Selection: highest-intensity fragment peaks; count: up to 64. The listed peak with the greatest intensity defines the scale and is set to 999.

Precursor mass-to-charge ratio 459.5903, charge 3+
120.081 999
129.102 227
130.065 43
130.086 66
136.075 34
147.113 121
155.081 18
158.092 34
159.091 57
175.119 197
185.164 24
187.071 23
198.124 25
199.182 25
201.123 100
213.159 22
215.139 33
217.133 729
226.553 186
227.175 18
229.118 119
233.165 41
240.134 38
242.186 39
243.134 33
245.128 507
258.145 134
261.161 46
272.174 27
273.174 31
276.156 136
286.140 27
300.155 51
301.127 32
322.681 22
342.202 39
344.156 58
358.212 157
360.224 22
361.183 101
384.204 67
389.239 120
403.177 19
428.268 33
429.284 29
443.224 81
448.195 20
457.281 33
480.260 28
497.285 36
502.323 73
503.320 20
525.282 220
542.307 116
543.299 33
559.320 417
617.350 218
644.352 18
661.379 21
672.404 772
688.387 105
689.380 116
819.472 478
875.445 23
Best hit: KLWNFADLLEK, 0.99
Formula: C66H101N15O17
Precursor error: -0.7 ppm
Bond coverage: 9 of 10
Protein's organism: Fervidobacterium pennivorans
Observed mass: 1375.749 Da
Explained peaks: 147.11 = y1, 276.16 = y2, 389.24 = y3, 502.32 = y4, 617.35 = y5, 688.39 = y6, 242.19 = b2, 428.27 = b3, 542.31 = b4, 689.38 = b5, 875.45 = b7, 129.10 = y1-H2O, 130.09 = y1-NH3, 258.15 = y2-H2O, 525.28 = b4-NH3, 661.38 = a5, 300.16 = internal ADL, 342.20 = internal DLL, 448.20 = internal WNF, 120.08 = imm(F), 159.09 = imm(W)

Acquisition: Source organism: Fervidobacterium pennivorans DSM 9078. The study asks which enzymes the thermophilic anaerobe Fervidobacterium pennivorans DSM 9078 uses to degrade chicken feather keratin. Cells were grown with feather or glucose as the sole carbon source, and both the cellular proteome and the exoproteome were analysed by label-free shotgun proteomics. The digestion used trypsin. The experiment used Orbitrap Exploris 480 as its mass spectrometer.